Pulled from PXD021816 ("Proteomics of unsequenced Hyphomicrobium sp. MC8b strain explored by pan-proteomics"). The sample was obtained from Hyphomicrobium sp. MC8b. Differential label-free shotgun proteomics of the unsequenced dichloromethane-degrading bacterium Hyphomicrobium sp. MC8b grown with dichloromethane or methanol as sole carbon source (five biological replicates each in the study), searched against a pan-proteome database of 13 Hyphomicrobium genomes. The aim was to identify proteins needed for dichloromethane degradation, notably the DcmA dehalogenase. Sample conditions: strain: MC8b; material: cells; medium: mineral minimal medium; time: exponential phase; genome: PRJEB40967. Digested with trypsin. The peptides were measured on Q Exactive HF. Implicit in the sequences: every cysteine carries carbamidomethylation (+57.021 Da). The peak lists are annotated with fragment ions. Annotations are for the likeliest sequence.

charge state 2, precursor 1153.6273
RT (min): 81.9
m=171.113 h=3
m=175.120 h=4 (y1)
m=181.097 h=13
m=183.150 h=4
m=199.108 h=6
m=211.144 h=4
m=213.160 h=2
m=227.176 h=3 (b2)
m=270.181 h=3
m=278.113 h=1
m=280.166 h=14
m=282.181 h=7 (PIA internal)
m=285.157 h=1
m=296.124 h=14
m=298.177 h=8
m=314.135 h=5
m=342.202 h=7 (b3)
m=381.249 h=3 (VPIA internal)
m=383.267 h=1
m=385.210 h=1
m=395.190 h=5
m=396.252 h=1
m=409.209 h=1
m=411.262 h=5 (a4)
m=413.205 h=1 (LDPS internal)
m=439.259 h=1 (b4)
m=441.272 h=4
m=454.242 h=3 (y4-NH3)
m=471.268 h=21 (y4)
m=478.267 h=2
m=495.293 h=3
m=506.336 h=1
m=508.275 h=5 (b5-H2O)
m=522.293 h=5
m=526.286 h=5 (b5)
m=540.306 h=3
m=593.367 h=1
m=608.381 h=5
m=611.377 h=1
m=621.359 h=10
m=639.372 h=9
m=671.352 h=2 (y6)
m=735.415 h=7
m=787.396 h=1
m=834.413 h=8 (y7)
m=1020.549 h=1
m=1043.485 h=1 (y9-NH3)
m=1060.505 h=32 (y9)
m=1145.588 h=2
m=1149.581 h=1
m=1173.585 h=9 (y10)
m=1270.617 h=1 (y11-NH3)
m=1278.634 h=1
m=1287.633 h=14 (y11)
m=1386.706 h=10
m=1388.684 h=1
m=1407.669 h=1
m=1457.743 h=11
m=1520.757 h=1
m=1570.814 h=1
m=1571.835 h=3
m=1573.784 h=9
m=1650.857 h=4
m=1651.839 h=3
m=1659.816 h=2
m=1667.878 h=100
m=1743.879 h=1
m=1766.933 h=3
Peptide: LLDPSVPIAINLPEYAEPAQR
Posterior probability: 99%
Formula: C105H168N26O32
Calculated monoisotopic mass: 2305.2318 Da
Matched intensity: 31%
Source protein: Electron transfer flavoprotein-ubiquinone oxidoreductase (SAMN04488557_2849, A0A1I7NQA5)
Residues: 483-503
Residues whose order the peaks leave open: V6-I10, P13-E14, A16-E17, P18-Q20